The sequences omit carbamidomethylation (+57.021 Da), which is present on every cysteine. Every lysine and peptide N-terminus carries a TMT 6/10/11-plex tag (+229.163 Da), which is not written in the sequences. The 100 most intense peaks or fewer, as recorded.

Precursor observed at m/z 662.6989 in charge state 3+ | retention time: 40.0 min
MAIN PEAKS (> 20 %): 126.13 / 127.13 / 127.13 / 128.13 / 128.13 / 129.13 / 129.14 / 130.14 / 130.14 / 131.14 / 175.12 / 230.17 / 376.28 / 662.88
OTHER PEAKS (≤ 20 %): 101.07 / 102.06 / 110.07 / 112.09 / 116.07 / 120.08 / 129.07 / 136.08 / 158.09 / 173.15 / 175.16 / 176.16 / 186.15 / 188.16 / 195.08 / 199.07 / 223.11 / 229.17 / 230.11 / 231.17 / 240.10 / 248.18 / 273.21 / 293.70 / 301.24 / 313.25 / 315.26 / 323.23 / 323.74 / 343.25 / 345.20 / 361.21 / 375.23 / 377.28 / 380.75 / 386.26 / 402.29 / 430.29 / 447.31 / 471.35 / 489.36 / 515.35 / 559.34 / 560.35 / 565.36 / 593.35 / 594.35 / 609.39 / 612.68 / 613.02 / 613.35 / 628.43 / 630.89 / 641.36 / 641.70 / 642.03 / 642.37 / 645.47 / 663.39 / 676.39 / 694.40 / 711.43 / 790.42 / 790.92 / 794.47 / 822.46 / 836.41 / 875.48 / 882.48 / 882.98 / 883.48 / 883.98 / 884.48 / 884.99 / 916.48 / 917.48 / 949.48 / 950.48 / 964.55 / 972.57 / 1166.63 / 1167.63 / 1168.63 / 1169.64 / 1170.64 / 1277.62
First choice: LSYTQQM(+15.99)EDLKR
P(correct): 99%
PTMs: oxidation on M7
Error: +4.6 ppm
Intensity explained: 75%
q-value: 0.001
Source protein: Myosin-6 (Myh6, Q02566)
Observed mass: 1985.075 Da
Order not shown by the fragments: Q6-E8, L10-K11
Fragment assignments: imm(Q) 101.07; imm(E) 102.06; imm(R-17) 112.09; reporter ion 126.13; reporter ion 127.13; reporter ion 127.13; reporter ion 128.13; reporter ion 128.13; reporter ion 129.13; reporter ion 129.14; reporter ion 130.14; reporter ion 130.14; reporter ion 131.14; imm(Y) 136.08; y1-17 158.09; y1 175.12; cleaved tag 230.17; cleaved tag 13C 231.17; a1 315.26; y3^2 323.23; y3^2 13C 323.74; b1 343.25; y4^2 380.75; a2 402.29; b2 430.29; y2-17 515.35; a3 565.36; b3 593.35; b3 13C 594.35; y3-17 628.43; precursor-64^3 641.36; precursor-64^3 13C 641.70; precursor-64^3 13C2 642.03; precursor-64^3 13C3 642.37; y3 645.47; b4-18 676.39; b4 694.40; a5 794.47; b5 822.46; y6-64 972.57; b9-64 1277.62

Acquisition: Biological source: Mus musculus. The sample: material: skeletal muscle. Proteins were digested with trypsin. The instrument used was Q Exactive HF.